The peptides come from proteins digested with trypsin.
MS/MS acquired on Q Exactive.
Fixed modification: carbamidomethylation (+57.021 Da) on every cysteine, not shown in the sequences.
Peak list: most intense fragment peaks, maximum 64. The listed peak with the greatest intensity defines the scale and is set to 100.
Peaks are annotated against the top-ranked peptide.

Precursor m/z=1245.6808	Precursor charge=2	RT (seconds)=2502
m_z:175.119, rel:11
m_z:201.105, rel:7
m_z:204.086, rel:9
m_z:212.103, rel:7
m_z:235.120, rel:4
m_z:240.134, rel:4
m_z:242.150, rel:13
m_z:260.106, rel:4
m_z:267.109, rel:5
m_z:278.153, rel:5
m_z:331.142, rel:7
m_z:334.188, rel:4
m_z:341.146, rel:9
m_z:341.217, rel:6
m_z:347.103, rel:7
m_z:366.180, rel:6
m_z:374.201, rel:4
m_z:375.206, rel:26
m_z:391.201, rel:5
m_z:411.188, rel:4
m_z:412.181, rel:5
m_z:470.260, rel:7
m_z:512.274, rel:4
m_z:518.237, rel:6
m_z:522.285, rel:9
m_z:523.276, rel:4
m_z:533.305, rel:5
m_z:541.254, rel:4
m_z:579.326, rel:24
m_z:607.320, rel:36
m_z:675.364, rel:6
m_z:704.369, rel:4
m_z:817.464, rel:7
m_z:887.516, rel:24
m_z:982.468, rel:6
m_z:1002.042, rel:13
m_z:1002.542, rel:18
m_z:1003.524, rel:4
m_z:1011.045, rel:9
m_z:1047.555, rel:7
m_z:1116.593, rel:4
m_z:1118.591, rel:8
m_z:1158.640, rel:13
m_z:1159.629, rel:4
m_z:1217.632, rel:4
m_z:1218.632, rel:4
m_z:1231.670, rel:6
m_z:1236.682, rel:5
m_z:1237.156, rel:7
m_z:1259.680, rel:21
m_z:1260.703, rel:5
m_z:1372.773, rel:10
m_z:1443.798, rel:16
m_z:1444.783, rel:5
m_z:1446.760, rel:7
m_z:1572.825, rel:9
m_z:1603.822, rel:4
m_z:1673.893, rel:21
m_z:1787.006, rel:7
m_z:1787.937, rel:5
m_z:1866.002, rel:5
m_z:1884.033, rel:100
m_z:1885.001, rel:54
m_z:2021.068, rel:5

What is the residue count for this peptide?
A total of 22 residues.

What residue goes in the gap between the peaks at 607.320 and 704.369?
The spacing comes out at 97.049. That corresponds to proline (P), residue mass 97.053.

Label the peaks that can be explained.
175.119 is y1, 675.364 is y5, 887.516 is y7, 1002.542 is y8, 1158.640 is y10, 1259.680 is y11, 1372.773 is y12, 1443.798 is y13, 1572.825 is y14, 1673.893 is y15, 1787.006 is y16, 1884.033 is y17, 2021.068 is y18, 1011.045 is y18^2, 242.150 is b2, 341.217 is b3, 470.260 is b4, 607.320 is b5, 704.369 is b6, 817.464 is b7, 1047.555 is b9, 1118.591 is b10, 1231.670 is b11, 1603.822 is b15, 1866.002 is y17-H2O, 1002.042 is y18-H2O^2, 1116.593 is y20-NH3^2, 579.326 is a5, 1236.682 is parent-H2O^2, 1237.156 is parent-NH3^2, 235.120 is internal HP, 260.106 is internal QM, 267.109 is internal EH, 366.180 is internal VEH, 512.274 is internal PITEA

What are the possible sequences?
LQVEHPITEAITGVDLVQQMIR
Probability correct: 0.90
Other candidates: none in contention

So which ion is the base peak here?
What appears at m/z 1884.033 is y17, namely the last 17 residues (PITEAITGVDLVQQMIR), charge 1+.

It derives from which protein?
Propionyl-CoA carboxylase alpha chain, mitochondrial (M514_17797, A0A085NKE2), residues 288 to 309 (shared; other genes: 1).

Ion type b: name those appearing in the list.
b2, b3, b4, b5, b6, b7, b9, b10, b11 and b15.

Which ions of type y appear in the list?
y1, y5, y7, y8, y10, y11, y12, y13, y14, y15, y16, y17 and y18.